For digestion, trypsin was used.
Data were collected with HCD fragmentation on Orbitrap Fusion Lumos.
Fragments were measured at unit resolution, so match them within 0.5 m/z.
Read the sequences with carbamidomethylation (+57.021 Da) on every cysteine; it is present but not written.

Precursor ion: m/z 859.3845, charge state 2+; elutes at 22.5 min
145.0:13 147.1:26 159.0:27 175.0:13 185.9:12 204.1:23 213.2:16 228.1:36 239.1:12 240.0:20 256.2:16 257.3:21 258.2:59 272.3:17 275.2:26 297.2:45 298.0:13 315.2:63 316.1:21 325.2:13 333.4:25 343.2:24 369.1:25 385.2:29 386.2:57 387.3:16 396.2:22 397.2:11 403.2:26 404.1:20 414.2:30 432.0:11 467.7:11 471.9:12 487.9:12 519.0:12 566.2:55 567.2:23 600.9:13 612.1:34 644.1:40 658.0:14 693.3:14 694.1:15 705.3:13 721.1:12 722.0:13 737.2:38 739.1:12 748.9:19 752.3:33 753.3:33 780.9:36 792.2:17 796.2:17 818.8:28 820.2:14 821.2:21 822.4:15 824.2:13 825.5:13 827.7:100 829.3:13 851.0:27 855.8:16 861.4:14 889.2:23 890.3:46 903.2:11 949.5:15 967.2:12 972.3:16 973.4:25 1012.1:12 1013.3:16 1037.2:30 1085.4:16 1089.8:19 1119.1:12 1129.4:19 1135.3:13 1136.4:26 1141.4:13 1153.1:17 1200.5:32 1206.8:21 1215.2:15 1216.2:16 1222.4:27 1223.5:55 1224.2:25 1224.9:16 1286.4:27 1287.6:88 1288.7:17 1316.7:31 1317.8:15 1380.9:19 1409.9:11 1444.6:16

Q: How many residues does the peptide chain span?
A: Peptide length = 14 residues.

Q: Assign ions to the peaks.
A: y1 (147.1), y2 (275.2), y3 (403.2), y4 (566.2), y5 (752.3), y6 (889.2), y9 (1286.4), y9^2 (644.1), y10^2 (693.3), y11^2 (737.2), b5 (432.0), b6 (519.0), b8 (829.3), y3-H2O (385.2), b3-H2O (228.1), b4-H2O (315.2), b5-H2O (414.2), y4 iso1 (567.2)

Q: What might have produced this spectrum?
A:
* ASSSVSYM[+15.9949]HWYQQK (confident)

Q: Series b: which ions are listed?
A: b5, b6 and b8.

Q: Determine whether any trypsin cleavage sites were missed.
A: None were missed.

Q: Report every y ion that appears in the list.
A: y1, y2, y3, y4, y5, y6, y9, y10 and y11.

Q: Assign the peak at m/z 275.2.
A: m/z 275.2, ion y2, the last 2 residues (QK), charge 1+.